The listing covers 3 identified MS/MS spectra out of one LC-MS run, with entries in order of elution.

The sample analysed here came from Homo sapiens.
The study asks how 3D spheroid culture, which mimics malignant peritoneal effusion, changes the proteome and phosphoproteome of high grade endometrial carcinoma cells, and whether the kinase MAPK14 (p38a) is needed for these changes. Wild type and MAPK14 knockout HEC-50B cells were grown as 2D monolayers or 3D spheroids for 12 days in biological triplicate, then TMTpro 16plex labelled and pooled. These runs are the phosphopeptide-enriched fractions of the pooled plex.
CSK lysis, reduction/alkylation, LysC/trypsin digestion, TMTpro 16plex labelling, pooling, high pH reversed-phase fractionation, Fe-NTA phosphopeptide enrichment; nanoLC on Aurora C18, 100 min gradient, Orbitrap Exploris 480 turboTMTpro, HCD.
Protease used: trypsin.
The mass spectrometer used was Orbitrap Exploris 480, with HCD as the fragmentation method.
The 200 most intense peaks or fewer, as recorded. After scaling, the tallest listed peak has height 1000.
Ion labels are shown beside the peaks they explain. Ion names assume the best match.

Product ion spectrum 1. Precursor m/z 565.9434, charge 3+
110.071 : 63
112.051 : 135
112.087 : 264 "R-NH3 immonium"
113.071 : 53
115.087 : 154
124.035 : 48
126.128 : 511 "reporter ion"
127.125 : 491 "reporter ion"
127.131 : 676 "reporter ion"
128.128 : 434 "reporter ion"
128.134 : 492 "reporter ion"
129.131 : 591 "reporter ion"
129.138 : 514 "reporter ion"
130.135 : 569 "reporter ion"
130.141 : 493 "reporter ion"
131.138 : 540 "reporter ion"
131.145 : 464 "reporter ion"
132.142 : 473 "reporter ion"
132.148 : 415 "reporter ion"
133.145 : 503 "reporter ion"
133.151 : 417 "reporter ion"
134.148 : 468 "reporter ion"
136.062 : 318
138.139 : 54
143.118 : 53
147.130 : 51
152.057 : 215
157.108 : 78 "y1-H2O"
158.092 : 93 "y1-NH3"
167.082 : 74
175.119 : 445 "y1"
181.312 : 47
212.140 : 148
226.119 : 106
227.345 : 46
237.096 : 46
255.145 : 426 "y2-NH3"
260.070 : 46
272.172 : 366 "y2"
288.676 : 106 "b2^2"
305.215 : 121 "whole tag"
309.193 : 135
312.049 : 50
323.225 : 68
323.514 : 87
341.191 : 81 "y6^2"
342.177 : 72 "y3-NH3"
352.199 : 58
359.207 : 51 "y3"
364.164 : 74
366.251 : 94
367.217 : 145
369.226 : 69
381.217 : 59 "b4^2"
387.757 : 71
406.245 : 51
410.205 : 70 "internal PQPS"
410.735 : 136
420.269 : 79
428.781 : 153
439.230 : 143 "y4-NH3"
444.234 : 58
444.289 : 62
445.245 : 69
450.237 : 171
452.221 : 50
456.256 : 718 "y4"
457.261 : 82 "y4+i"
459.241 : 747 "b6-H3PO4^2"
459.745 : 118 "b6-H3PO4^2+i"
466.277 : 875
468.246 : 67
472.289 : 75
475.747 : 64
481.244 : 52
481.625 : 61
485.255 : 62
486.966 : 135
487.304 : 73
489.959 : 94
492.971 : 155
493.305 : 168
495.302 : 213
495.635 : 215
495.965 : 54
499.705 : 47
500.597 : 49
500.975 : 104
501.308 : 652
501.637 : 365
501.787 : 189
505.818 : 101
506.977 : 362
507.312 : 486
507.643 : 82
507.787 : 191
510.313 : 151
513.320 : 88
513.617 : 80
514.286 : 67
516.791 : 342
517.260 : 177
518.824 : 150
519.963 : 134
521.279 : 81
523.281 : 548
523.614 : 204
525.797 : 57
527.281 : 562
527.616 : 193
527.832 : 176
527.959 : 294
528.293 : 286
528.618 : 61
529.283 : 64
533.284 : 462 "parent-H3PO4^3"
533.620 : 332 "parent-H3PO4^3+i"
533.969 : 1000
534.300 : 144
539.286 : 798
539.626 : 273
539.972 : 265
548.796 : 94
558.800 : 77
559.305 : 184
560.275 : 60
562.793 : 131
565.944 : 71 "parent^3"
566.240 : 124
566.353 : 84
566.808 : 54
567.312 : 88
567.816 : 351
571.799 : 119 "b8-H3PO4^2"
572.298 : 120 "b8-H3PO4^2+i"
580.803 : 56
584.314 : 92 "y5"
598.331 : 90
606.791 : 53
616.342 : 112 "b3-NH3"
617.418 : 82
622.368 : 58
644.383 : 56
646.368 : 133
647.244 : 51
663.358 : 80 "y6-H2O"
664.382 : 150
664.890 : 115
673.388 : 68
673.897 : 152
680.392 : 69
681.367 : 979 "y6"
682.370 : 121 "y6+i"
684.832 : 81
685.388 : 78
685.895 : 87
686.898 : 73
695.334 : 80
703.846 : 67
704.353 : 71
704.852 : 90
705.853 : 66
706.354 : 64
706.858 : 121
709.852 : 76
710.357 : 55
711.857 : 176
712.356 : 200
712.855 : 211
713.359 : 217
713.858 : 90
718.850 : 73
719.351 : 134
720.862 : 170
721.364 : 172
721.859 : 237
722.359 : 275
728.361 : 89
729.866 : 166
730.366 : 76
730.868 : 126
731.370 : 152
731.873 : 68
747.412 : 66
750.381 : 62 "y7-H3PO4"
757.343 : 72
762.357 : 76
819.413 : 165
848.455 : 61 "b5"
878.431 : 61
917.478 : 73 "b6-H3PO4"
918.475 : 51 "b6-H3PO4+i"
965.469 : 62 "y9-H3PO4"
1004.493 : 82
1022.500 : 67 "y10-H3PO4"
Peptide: (tmtpro)-RDGQSS(ph)PQPSPR, probability 90% or (tmtpro)-RDGQS(ph)SPQPSPR, probability 10%
Positional isomers that this scan does not fully resolve.
Matched intensity: 42% | Bonds covered: 9 of 11 | Residues whose order the peaks leave open: R1-D2, G3-Q4

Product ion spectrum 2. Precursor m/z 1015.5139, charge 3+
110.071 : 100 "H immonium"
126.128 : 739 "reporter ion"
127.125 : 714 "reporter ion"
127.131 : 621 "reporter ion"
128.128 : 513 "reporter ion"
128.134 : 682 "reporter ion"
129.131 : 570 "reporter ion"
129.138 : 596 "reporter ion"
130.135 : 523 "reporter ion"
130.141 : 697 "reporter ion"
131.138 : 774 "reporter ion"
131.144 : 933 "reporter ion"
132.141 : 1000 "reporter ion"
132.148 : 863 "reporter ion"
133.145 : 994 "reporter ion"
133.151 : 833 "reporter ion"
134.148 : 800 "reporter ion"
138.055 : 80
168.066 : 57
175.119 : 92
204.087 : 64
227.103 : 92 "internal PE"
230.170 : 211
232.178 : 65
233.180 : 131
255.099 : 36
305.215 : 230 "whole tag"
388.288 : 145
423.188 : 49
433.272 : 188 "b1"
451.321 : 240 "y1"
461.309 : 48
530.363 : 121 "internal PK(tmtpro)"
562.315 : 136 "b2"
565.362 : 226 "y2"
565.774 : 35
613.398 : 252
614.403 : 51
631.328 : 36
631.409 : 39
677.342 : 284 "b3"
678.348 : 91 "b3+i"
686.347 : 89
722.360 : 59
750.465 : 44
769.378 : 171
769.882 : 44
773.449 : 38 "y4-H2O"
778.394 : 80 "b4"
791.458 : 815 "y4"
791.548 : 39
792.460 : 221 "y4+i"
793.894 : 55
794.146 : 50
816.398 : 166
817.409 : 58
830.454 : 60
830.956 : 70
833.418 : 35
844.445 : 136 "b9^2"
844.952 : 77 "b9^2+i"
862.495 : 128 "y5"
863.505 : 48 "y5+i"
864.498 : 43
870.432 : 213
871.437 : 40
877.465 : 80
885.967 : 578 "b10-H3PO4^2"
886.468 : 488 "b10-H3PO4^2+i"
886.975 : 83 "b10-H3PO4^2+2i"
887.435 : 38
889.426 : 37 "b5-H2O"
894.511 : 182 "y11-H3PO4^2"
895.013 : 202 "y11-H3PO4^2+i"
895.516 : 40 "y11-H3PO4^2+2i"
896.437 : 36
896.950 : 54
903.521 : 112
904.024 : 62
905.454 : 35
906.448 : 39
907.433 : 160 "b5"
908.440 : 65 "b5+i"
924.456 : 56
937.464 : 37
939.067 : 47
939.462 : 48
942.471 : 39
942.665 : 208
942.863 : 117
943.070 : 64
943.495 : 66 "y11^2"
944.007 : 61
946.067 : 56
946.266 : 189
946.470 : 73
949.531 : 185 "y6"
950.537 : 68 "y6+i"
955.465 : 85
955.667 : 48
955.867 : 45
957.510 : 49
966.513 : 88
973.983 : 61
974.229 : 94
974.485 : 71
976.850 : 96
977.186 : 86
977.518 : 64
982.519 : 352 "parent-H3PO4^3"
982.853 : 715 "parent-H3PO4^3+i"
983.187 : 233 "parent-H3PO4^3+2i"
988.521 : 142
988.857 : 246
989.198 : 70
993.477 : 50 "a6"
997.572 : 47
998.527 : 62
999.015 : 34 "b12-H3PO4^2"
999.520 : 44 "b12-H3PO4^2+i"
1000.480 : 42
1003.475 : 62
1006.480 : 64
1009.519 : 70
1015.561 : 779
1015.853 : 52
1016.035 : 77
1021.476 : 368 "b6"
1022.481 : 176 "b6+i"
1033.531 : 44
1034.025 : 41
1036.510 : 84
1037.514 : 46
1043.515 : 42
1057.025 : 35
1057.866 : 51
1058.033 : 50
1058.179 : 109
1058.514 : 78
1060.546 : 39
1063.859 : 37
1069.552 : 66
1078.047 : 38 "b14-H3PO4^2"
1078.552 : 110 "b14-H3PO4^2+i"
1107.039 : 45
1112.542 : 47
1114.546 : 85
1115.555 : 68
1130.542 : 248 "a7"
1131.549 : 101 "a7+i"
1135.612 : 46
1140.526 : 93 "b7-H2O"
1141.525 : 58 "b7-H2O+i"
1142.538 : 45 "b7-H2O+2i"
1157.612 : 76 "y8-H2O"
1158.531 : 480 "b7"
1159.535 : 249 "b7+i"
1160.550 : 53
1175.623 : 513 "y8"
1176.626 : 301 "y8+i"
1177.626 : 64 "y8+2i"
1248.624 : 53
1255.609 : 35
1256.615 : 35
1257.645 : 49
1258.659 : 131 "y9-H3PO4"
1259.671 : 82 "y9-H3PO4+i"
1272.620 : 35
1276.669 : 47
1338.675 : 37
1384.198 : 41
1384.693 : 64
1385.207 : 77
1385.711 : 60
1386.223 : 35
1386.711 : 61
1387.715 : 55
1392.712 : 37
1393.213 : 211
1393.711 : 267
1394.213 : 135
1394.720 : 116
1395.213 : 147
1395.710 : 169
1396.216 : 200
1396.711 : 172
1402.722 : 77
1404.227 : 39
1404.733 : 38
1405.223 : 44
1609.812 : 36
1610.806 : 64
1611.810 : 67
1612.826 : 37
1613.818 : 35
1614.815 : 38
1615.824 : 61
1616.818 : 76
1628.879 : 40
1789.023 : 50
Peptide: (tmtpro)-QEDTENHPK(tmtpro)T(ph)PESAPENK(tmtpro) with an M+1 precursor, probability 99%
Matched intensity: 68% | Bonds covered: 14 of 17 | Residues whose order the peaks leave open: P8-K9, P11-E12, P15-E16

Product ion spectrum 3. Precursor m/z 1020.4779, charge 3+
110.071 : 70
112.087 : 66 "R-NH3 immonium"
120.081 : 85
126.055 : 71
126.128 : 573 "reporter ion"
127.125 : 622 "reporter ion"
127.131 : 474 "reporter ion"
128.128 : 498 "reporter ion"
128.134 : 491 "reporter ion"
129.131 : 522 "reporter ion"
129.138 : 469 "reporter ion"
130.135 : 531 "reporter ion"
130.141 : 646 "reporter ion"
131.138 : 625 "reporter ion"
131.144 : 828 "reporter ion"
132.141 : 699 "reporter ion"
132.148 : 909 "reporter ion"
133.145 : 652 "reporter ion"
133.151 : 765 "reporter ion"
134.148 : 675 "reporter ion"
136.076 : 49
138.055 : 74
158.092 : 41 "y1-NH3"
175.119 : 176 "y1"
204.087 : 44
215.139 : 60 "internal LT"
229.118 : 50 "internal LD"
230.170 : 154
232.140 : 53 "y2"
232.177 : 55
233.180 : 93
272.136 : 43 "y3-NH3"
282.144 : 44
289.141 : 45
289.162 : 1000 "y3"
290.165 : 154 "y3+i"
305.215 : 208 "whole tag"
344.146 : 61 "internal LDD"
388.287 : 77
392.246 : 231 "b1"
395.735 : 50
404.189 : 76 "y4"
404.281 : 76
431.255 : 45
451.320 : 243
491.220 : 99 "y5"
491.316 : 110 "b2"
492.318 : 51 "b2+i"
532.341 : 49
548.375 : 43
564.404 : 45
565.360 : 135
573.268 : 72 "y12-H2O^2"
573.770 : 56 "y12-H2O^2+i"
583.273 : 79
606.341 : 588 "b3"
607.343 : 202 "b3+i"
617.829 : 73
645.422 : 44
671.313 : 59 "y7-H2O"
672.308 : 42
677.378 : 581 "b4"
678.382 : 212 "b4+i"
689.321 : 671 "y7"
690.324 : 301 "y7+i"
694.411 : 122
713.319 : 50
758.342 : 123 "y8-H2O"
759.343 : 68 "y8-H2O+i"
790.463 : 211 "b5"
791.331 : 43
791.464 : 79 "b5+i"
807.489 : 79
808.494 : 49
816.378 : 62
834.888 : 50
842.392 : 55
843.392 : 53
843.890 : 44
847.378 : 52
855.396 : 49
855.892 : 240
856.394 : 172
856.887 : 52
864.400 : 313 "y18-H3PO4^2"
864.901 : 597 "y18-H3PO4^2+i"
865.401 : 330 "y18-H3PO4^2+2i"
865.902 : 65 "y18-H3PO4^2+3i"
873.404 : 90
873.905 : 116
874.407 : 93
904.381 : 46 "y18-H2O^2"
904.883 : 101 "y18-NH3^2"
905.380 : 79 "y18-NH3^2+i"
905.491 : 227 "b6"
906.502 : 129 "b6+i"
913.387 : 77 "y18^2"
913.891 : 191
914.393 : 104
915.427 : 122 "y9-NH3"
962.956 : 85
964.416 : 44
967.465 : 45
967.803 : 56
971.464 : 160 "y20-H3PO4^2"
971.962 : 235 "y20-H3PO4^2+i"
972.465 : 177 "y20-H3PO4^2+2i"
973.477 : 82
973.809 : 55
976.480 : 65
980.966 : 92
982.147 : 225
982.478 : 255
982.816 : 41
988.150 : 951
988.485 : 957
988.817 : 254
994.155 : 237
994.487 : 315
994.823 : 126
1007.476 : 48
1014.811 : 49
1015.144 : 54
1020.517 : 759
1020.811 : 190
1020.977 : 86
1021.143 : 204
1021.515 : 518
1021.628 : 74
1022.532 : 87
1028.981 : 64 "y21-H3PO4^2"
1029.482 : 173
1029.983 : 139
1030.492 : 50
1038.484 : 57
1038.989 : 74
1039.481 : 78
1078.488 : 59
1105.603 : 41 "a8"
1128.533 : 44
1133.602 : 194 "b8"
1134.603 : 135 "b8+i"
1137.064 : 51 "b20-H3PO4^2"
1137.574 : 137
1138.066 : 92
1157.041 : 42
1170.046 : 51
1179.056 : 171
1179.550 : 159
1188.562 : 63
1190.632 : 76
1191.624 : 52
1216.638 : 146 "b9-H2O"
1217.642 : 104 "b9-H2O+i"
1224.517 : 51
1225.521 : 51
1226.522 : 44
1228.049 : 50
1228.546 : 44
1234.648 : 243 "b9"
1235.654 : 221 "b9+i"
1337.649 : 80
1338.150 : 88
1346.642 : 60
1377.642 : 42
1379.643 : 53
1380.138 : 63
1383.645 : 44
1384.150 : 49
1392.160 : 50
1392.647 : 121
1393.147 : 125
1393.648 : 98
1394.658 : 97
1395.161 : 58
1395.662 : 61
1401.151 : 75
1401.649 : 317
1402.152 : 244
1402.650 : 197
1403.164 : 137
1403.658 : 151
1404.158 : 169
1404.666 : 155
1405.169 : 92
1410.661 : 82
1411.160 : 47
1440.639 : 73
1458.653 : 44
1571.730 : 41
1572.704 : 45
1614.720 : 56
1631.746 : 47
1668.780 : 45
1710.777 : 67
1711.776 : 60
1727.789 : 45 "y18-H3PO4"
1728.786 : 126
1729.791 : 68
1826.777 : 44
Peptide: (tmtpro)-SVDALDDLTPPS(ph)TAESGSRSPTSN(deam)GGR, probability 90%
Matched intensity: 57% | Bonds covered: 14 of 26 | Residues whose order the peaks leave open: D7-L8, P10-S20, P21-T22